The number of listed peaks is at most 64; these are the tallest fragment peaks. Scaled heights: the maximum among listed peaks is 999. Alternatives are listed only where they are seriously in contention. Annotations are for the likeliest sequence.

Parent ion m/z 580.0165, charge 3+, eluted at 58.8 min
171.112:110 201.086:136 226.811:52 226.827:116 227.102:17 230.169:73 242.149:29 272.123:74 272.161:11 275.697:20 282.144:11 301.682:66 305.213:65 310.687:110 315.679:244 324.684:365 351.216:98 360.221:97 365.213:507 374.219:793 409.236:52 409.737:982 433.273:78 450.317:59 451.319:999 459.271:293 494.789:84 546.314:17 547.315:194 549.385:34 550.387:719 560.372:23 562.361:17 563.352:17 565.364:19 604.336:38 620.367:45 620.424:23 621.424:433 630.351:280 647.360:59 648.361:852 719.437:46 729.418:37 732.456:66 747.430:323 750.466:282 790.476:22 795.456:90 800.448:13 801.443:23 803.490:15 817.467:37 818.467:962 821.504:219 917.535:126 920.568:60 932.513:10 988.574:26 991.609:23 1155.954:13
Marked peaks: 451.32 -> y1 +K(tmtpro); 550.39 -> y2 +V; 275.70 -> y2++; 621.42 -> y3 +A; 750.47 -> y4 +E; 821.50 -> y5 +A; 920.57 -> y6 +V; 991.61 -> y7 +A; 433.27 -> b2 +(tmtpro)-GA; 547.32 -> b3 +N; 648.36 -> b4 +T; 747.43 -> b5 +V; 818.47 -> b6 +A; 917.54 -> b7 +V; 988.57 -> b8 +A; 732.46 -> y4-H2O; 803.49 -> y5-H2O; 630.35 -> b4-H2O; 729.42 -> b5-H2O; 801.44 -> b6-NH3; 620.37 -> a4; 719.44 -> a5; 790.48 -> a6; 171.11 -> VA internal; 201.09 -> AE internal; 242.15 -> AVA internal; 272.12 -> AEA internal; 272.16 -> TVA internal; 305.21 -> cleaved tag
Interpretation: (tmtpro)-GANTVAVAEAVK(tmtpro)
P(correct): 99%
Chemical formula: C64[13C]14H134N16[15N]4O23
Bonds covered: 10 of 11
From protein: NolG efflux transporter (B9G79_10045, A0A1Z3N8S7)
Position in protein: 289-300
Species: Bdellovibrio bacteriovorus
Measured neutral mass: 1737.028 Da
Residues the ladder does not order: G1-A2

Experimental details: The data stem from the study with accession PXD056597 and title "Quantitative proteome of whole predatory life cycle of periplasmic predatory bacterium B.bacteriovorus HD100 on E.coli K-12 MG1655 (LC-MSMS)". The sample originates from Bdellovibrio bacteriovorus HD100. Sample details: strain: HD100 and K-12 MG1655; material: cell pellet; genotype: wild type; medium: Ca/HEPES buffer. Proteins were digested with trypsin. Analysis was carried out on Orbitrap Fusion Lumos.